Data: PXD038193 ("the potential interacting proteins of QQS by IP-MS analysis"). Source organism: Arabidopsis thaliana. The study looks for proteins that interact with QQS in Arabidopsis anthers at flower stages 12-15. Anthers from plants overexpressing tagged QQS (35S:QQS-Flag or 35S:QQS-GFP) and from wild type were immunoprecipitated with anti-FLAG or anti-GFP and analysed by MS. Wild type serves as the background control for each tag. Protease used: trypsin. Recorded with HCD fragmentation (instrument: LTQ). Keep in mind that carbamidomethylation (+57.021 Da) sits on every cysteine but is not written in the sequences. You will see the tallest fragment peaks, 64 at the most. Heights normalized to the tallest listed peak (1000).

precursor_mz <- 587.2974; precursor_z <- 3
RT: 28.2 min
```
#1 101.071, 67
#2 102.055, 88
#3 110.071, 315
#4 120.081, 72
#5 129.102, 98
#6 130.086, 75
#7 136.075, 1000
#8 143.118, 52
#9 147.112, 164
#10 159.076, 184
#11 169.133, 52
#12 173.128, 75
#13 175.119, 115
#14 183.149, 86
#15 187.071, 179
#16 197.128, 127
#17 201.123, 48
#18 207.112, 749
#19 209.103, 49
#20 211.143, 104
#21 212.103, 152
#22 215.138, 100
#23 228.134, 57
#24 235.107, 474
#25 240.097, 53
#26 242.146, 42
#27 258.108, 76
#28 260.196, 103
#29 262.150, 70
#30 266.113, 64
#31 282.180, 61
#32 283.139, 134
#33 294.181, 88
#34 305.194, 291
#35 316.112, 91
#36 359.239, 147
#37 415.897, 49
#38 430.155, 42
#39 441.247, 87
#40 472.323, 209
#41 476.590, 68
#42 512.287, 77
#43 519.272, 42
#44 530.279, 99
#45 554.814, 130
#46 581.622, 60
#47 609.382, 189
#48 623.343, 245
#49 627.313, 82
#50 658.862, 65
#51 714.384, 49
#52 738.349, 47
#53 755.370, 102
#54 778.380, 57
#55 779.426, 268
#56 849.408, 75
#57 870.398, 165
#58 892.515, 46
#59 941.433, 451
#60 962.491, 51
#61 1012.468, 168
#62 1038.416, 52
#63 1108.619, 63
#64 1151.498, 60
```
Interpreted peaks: 175.119 -> y1 +R, 359.239 -> y3 +AL, 472.323 -> y4 +I, 609.382 -> y5 +H, 305.194 -> y5²⁺, 1108.619 -> y11, 554.814 -> y11²⁺, 623.343 -> y12²⁺ +H, 658.862 -> y13²⁺ +A, 187.071 -> b2 +DA, 316.112 -> b3 +E, 1038.416 -> b11, 1151.498 -> b12 +I, 714.384 -> y14-NH3²⁺, 159.076 -> a2, 581.622 -> prec-NH3³⁺, 101.071 -> Q immonium, 102.055 -> E immonium, 110.071 -> H immonium
Hits:
1. DAEQAHGANSGIHIALR: 99%
Elemental formula: C73H118N26O25 | Monoisotopic mass: 1758.8761 Da | Matched intensity: 30% | Bonds covered: 10 of 16 | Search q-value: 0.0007 | Measured neutral mass: 1758.870 Da | Residues the ladder does not order: D1-A2, G7-G11, A15-L16